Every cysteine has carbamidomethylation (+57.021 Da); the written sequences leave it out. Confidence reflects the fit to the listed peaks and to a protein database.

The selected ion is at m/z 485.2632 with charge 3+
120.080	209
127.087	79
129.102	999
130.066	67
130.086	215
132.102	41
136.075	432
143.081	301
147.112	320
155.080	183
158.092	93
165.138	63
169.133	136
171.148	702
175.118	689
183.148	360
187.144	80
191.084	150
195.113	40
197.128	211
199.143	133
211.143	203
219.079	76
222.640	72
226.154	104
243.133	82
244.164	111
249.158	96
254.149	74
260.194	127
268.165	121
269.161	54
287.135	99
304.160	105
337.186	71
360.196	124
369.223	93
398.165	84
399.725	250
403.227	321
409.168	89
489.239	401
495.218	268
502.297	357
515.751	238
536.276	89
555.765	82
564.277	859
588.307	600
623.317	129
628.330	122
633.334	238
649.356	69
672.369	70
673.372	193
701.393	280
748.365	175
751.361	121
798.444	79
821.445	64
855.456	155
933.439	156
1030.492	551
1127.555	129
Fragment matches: 175.118: y1, 304.160: y2, 403.227: y3, 502.297: y4, 633.334: y5, 748.365: y6, 933.439: y8, 1030.492: y9, 515.751: y9++, 1127.555: y10, 564.277: y10++, 628.330: y11++, 199.143: b2, 821.445: b8, 158.092: y1-NH3, 287.135: y2-NH3, 555.765: y10-NH3++, 171.148: a2, 398.165: internal PGQD, 495.218: internal PPGQD
Leading candidate: VVKPPGQDMVVER [99%]
Modifications: none
Intensity explained: 41%
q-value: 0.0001
Taxon: Mus musculus

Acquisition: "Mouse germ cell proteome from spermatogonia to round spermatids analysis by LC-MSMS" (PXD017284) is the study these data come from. Organism: Mus musculus. Recorded for this sample: material: male germ cells; fraction: fraction 2. The protein sample was treated with trypsin for digestion. Recorded with HCD fragmentation (instrument: Q Exactive HF).